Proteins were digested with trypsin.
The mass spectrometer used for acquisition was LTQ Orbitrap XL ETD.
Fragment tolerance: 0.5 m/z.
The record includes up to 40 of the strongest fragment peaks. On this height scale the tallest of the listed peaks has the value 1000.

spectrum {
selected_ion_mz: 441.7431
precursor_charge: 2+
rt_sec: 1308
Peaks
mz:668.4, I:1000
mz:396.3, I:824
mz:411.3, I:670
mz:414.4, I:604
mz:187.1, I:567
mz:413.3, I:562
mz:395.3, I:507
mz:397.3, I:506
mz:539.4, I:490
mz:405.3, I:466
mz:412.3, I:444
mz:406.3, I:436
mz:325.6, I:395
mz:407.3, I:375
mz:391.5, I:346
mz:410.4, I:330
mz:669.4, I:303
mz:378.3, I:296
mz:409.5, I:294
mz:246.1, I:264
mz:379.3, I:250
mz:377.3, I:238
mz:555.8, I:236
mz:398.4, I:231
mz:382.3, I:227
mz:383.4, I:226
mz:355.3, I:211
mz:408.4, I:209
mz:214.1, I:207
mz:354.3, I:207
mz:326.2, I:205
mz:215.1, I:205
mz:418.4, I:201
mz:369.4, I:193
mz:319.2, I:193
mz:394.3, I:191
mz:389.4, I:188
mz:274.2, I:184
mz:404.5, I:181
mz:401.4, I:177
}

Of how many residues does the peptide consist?
Residues: 7.

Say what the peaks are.
y2: 274.2
y3: 411.3
y4: 539.4
y5: 668.4
y6^2: 391.5
y3-17: 394.3
b3-18: 326.2
a2: 187.1
y5 13C: 669.4

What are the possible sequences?
TLEQHVR (very strong, 98%)

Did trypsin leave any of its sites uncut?
No site was missed.

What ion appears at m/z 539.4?
It is y4 at m/z 539.4: the last 4 residues (QHVR), charge 1+.

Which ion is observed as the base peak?
The peak at m/z 668.4 comes from y5, that is, the last 5 residues (EQHVR), charge 1+.

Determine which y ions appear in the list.
y2, y3, y4, y5 and y6.